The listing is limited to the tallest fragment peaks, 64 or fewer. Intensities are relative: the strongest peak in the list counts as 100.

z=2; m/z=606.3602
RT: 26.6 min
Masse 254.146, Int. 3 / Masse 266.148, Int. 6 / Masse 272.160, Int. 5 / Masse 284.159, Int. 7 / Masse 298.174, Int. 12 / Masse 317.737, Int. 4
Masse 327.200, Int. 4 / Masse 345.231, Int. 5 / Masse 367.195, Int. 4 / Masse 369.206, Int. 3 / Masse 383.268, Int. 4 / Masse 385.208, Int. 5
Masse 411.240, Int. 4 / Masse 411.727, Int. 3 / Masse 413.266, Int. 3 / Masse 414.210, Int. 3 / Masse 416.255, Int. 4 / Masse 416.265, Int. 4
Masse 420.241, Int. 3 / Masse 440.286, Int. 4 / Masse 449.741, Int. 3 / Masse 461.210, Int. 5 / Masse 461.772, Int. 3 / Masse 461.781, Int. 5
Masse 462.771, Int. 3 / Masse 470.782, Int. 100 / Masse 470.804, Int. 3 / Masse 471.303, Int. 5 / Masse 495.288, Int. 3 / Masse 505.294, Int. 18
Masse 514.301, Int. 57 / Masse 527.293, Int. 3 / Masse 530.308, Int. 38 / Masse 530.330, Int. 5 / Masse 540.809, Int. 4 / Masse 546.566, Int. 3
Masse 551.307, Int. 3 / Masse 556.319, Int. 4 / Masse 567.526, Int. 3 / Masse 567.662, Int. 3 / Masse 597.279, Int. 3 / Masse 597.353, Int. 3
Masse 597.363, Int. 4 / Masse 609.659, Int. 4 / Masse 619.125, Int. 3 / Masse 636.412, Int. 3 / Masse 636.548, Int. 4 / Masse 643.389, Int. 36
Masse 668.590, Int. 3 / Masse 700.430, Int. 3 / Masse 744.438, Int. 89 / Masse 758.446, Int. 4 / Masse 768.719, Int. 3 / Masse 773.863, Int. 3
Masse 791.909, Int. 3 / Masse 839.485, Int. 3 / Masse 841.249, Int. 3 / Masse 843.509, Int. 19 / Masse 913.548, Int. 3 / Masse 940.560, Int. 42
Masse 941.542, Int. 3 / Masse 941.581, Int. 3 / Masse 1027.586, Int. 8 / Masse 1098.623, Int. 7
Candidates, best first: {"LASPVTLNARVA": "high"}
PTMs: none; Monoisotopic mass: 1210.7034 Da; Precursor mass error: +2.0 ppm; Bond coverage: 9 of 11; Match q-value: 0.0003; Measured neutral mass: 1210.706 Da
Assignments: 345.231 -> y3 | 416.265 -> y4 | 530.308 -> y5 | 643.389 -> y6 | 744.438 -> y7 | 843.509 -> y8 | 940.560 -> y9 | 470.782 -> y9²⁺ | 1027.586 -> y10 | 514.301 -> y10²⁺ | 1098.623 -> y11 | 272.160 -> b3 | 369.206 -> b4 | 461.781 -> y9-H2O²⁺ | 505.294 -> y10-H2O²⁺ | 540.809 -> y11-H2O²⁺ | 254.146 -> b3-H2O | 597.353 -> p-H2O²⁺ | 266.148 -> int(SPV-H2O) | 284.159 -> int(SPV) | 298.174 -> int(PVT) | 385.208 -> int(SPVT)

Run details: The biological source of the sample is Mus musculus. Conditions of this sample: material: pancreas; extract: endogenous peptide extract. The analysis was done without digesting the sample with a protease. The mass spectrometer used for acquisition was timsTOF HT.